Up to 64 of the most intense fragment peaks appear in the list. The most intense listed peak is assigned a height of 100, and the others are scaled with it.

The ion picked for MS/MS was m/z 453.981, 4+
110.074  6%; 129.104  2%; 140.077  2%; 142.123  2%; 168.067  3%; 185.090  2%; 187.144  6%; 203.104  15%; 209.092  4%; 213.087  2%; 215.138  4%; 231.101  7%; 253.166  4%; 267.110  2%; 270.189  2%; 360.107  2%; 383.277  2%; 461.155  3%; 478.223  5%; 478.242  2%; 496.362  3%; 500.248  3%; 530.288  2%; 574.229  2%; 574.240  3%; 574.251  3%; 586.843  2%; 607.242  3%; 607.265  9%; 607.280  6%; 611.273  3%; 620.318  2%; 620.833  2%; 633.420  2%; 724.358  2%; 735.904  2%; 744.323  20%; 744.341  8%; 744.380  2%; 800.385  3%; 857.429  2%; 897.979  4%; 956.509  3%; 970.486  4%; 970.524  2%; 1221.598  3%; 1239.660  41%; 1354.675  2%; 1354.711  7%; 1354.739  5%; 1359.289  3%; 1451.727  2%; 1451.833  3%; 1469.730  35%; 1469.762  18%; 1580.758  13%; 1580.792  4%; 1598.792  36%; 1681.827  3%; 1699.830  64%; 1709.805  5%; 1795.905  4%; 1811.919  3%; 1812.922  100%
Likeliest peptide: ITEDDLRLIHERESS - 99%
Calculated monoisotopic mass: 1811.9014 Da | Explained intensity: 74% | Bond coverage: 10 of 14 | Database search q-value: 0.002 | Protein match: Syntaxin-7 (STX7, O15400) | Residues: 160-174 | Organism: Homo sapiens | Measured neutral mass: 1811.895 Da
Peak assignments:
110.074 imm. H
187.144 a2
215.138 b2
231.101 y4-NH3++
267.110 internal-HE
270.189 internal-LR
360.107 internal-EDD
383.277 internal-LRL
461.155 internal-TEDD
478.223 y4
496.362 internal-LRLI
500.248 internal-DDLR
574.240 b5
607.265 y5
744.323 y6
857.429 y7
956.509 b8
970.486 y8
1239.660 y10
1354.711 y11
1451.727 y12-H2O
1469.730 y12
1580.758 y13-H2O
1598.792 y13
1681.827 y14-H2O
1699.830 y14
1812.922 precursor

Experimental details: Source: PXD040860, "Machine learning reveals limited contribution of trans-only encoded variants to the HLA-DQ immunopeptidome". The sample originates from Homo sapiens. HLA-DQ affinity purification with SPVL3 antibody from cell pellets, acid elution, offline C18 RP-HPLC fractionation at pH 2 (2-min fractions), with iRT peptides added; nanoLC C18 gradient, TripleTOF 5600, positive mode IDA with CID. Recorded for this sample: run type: fraction series; strain: IHW09072; material: HLA-homozygous B lymphoblastoid cells; medium: RPMI with 15% fetal bovine serum and sodium pyruvate; extract: HLA-DQ-bound peptides (SPVL3 antibody affinity eluate); fraction: RP-HPLC fraction 19. The peptides went into the measurement without being digested by a protease. Run on TripleTOF 5600.